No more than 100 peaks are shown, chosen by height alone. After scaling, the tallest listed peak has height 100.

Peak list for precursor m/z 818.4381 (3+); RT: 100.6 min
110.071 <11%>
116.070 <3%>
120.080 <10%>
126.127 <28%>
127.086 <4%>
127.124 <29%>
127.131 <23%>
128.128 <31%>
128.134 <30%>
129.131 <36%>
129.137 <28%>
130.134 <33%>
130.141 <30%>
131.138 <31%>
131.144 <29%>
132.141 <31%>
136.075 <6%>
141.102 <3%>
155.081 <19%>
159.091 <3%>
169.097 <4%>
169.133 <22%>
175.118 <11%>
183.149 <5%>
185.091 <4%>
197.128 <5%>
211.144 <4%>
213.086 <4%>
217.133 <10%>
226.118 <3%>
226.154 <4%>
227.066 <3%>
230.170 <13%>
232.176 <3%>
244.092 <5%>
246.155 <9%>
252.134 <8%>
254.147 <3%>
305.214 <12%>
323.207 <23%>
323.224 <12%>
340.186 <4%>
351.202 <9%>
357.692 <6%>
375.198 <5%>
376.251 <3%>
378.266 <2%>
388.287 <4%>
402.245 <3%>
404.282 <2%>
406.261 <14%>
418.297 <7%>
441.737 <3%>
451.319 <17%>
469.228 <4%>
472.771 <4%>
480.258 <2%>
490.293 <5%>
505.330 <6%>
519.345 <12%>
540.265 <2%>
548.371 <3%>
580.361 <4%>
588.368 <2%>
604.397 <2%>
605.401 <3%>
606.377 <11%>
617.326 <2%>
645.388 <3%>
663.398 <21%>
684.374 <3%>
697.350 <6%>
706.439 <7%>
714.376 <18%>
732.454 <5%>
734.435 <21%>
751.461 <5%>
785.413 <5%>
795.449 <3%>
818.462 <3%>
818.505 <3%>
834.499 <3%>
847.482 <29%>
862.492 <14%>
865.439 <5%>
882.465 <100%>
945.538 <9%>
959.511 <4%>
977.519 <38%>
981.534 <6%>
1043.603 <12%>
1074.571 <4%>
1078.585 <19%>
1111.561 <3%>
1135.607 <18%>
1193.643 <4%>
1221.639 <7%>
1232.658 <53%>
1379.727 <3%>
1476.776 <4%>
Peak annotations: y1 at 175.118, y2 at 246.155, y3 at 375.198, y5 at 617.326, y6 at 714.376, y6++ at 357.692, y7 at 785.413, y8 at 882.465, y8++ at 441.737, y9 at 981.534, y10 at 1078.585, y11 at 1135.607, y12 at 1232.658, y13 at 1379.727, y14 at 1476.776, b1 at 406.261, b2 at 519.345, b3 at 606.377, b4 at 663.398, b5 at 734.435, b6 at 862.492, b7 at 977.519, b8 at 1074.571, b9 at 1221.639, y6-NH3 at 697.350, y8-NH3 at 865.439, b3-H2O at 588.368, b4-H2O at 645.388, b7-H2O at 959.511, a1 at 378.266, a5 at 706.439, a6 at 834.499, a9 at 1193.643, PG-CO internal at 127.086, PA-CO internal at 141.102, PG internal at 155.081, PA internal at 169.097, PV-CO internal at 169.133, PL-CO internal at 183.149, DP-CO internal at 185.091, PV internal at 197.128, PL internal at 211.144, DP internal at 213.086, QD internal at 244.092, PGP internal at 252.134, GPV internal at 254.147, PLE internal at 340.186, PGPV internal at 351.202, PLEE internal at 469.228, PLEEA internal at 540.265, imm(F) at 120.080, tag ion at 305.214, tag reporter at 126.127, tag reporter at 127.124, tag reporter at 127.131, tag reporter at 128.128, tag reporter at 128.134, tag reporter at 129.131, tag reporter at 129.137, tag reporter at 130.134, tag reporter at 130.141, tag reporter at 131.138, tag reporter at 131.144, tag reporter at 132.141
Plausible peptides:
* (+304.21)-TLSGAQDPFPGPVPAPLEEAR [99%]
Modified residues: a TMTpro tag on the N-terminus
Molecular formula: C104[13C]7H174N26[15N]2O34
Calculated monoisotopic mass: 2452.2923 Da
Precursor error: +0.1 ppm
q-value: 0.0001
Protein: WD repeat-containing protein 46 (Wdr46, Q9Z0H1)
Species: Mus musculus
Neutral mass: 2452.292 Da

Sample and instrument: The biological material was derived from Mus musculus. Experimental condition: material: chondrocytes; extract: total protein (unenriched); fraction: 11. The proteins underwent trypsin digestion. Instrument of acquisition: Orbitrap Fusion Lumos.